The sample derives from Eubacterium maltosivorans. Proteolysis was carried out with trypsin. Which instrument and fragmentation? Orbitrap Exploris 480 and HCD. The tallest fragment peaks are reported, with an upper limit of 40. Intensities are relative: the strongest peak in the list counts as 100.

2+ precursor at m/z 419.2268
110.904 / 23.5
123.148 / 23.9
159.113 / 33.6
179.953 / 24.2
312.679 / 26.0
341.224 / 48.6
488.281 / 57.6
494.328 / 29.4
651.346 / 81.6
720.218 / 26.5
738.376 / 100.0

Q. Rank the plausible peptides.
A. {"VSYAELR": "99%"}

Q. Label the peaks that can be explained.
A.
a2: 159.11
y4: 488.28
y5: 651.35
y6: 738.38

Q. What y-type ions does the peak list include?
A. y4, y5 and y6.